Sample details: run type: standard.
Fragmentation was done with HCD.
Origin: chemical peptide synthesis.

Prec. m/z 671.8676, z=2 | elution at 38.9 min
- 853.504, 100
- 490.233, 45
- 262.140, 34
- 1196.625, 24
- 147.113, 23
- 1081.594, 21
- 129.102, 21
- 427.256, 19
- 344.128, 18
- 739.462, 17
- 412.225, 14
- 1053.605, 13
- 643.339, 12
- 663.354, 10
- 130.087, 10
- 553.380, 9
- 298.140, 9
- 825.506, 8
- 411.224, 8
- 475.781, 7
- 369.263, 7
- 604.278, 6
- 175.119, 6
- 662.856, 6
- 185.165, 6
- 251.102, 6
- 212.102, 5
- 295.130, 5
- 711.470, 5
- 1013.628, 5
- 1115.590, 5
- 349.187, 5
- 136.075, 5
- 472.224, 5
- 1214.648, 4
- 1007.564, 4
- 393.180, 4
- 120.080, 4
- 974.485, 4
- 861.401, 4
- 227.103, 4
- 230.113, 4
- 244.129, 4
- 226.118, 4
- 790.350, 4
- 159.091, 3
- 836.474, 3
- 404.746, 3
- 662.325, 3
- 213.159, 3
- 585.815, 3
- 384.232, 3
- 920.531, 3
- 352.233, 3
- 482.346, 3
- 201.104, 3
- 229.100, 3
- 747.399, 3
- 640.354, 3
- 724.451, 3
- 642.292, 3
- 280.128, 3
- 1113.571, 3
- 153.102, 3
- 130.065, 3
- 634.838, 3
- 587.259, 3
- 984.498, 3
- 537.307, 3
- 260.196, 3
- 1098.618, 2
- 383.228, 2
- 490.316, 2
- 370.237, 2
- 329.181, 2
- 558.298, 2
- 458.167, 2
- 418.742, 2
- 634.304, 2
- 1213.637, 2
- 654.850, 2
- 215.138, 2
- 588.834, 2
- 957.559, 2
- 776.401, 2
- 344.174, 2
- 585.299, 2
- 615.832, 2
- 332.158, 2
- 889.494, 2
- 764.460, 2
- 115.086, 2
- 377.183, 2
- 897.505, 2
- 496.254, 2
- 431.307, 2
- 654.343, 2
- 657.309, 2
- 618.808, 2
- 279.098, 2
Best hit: LVRIAWNPMDK
Reliability: confident
Other contenders: none
PTMs: none
Measured neutral mass: 1341.721 Da
Order not shown by the fragments: L1-V2
Peaks accounted for:
ion	m/z
y1-H2O	129.102
y1-NH3	130.087
y1	147.113
imm. W	159.091
a2	185.165
int. PM-CO	201.104
int. NP	212.102
b2	213.159
int. PM	229.100
y2-H2O	244.129
y2	262.140
int. PMD	344.128
b3-NH3	352.233
b3	369.263
b6^2	370.237
y3	393.180
b7-NH3^2	418.742
b7^2	427.256
int. NPMD	458.167
y4-H2O	472.224
b8^2	475.781
b4	482.346
y4	490.233
b5	553.380
y5-NH3	587.259
y5	604.278
parent-H2O^2	662.856
parent-NH3^2	663.354
a6	711.470
b6	739.462
y6	790.350
a7	825.506
b7-NH3	836.474
b7	853.504
y7	861.401
y8	974.485
a9	1053.605
b9	1081.594
b10	1196.625